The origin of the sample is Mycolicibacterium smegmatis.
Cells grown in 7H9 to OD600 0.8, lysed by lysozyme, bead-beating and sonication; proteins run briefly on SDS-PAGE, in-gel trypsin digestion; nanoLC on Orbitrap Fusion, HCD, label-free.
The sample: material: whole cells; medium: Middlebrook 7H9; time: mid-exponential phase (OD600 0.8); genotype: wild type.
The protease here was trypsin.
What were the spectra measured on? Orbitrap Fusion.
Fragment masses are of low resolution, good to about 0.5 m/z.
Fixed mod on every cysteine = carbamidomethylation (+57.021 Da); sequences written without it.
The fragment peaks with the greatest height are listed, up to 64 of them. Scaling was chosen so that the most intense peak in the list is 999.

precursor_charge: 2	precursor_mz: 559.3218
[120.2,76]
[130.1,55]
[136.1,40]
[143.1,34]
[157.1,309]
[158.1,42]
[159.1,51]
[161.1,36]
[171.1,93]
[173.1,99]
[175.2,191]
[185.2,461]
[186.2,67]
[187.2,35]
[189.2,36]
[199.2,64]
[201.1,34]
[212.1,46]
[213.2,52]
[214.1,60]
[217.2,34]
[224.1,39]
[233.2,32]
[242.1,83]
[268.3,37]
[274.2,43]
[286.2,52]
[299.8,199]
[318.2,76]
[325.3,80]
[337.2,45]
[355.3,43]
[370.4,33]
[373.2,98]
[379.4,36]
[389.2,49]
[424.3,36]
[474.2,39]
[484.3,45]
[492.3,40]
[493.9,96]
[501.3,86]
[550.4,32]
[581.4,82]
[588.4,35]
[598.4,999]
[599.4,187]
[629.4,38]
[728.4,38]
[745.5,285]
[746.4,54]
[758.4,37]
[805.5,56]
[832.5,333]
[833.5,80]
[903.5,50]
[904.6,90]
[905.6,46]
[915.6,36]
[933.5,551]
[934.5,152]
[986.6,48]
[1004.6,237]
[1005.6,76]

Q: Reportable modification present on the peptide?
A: The answer is no.

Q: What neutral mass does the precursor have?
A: 1116.629 Da, found by subtracting 1.00728 from the m/z and multiplying the difference by 2.

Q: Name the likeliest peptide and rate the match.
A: IATSFPNLVR
Conf.: firm, 99%

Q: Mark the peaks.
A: 120.2 Imm-F | 157.1 a2 | 175.2 y1 | 185.2 b2 | 268.3 b3-H2O | 274.2 y2 | 286.2 b3 | 299.8 y5++ | 355.3 b4-H2O | 373.2 b4 | 484.3 y4-NH3 | 492.3 a5 | 493.9 y9-H2O++ | 501.3 y4 | 550.4 parent-H2O++ | 581.4 y5-NH3 | 598.4 y5 | 599.4 y5 isotope | 728.4 y6-NH3 | 745.5 y6 | 746.4 y6 isotope | 832.5 y7 | 833.5 y7 isotope | 933.5 y8 | 934.5 y8 isotope | 986.6 y9-H2O | 1004.6 y9 | 1005.6 y9 isotope